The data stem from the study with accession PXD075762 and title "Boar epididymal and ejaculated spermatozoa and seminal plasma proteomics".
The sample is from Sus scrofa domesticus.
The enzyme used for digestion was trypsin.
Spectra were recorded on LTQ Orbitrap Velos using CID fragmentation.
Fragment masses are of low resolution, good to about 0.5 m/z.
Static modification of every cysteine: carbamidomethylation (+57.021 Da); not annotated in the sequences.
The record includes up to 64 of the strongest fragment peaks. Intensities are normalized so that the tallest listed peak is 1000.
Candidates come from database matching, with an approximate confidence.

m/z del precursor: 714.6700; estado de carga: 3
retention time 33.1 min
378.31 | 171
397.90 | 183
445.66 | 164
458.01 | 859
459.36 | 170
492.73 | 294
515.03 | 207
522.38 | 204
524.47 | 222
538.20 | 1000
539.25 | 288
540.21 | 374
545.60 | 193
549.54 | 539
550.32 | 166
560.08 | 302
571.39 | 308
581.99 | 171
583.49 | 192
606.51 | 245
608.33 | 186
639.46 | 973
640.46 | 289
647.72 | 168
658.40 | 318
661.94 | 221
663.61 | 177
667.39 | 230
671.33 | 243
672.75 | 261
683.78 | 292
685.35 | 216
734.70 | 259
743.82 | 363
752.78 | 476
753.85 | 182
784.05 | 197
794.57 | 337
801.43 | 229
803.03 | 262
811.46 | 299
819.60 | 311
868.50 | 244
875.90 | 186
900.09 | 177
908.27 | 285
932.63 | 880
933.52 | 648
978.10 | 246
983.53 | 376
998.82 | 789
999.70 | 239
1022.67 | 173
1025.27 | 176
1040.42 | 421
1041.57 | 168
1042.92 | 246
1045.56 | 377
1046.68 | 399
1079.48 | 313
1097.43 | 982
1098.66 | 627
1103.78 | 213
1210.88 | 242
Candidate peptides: {"ATSKGCITIIGGGDTATCCAK": 0.99}
Precursor error: -1.6 ppm
Explained intensity: 45%
Bonds covered: 10 of 20
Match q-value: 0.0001
From protein: Phosphoglycerate kinase 2 (PGK2, Q6RI85)
Protein positions: 362-382
Organism: Sus scrofa
Neutral mass: 2140.988 Da
Order not shown by the fragments: A1-T8, G13-D14, T15-A16, C19-A20
Explained peaks:
| m/z | ion |
|---|---|
| 538.20 | y4 |
| 1097.43 | y11 |
| 639.46 | y5 |
| 932.63 | b9 |
| 998.82 | b20^2+ |
| 933.52 | b9 M+1 |
| 549.54 | y11^2+ |
| 752.78 | b16^2+ |
| 1040.42 | y10 |
| 1045.56 | b10 |
| 983.53 | y9 |
| 819.60 | b8 |
| 811.46 | y7 |
| 640.46 | y5 M+1 |
| 539.25 | y4 M+1 |
| 803.03 | b17^2+ |
| 801.43 | b8-H2O |
| 378.31 | y3 |
| 1041.57 | y10 M+1 |